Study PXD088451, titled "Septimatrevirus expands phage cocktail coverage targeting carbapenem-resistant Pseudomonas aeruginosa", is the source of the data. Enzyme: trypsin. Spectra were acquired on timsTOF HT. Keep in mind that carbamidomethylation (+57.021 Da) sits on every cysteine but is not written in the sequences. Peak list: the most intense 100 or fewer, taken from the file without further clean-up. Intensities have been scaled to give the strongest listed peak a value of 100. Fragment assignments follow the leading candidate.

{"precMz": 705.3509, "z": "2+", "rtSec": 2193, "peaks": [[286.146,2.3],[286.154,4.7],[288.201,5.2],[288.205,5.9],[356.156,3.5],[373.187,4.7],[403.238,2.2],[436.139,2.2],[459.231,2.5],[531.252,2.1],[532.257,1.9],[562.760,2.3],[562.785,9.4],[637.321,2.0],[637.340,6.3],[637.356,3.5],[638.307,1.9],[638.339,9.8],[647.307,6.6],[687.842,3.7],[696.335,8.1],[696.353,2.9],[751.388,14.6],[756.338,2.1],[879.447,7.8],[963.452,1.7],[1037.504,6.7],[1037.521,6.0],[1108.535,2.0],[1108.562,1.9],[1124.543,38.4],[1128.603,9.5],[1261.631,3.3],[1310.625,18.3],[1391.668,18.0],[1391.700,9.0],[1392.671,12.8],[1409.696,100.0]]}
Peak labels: b2 at 286.154; y2 at 288.201; b3 at 373.187; y3 at 403.238; b5 at 531.252; y10(2+) at 562.785; y5 at 637.340; y11-NH3(2+) at 647.307; p-H2O(2+) at 696.353; y6 at 751.388; b7-NH3 at 756.338; y7 at 879.447; y8-NH3 at 963.452; y9 at 1037.504; y10 at 1124.543; y11 at 1310.625; p at 1409.696
Peptide call: VWSGTQNPHDLR - 99%
Modified residues: none | Formula: C61H92N20O19 | Precursor mass error: +1.8 ppm | Matched intensity: 68% | Bonds covered: 8 of 11 | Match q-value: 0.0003 | Measured neutral mass: 1408.687 Da | Order not fixed by the main ion series: G4-T5, P8-H9, L11-R12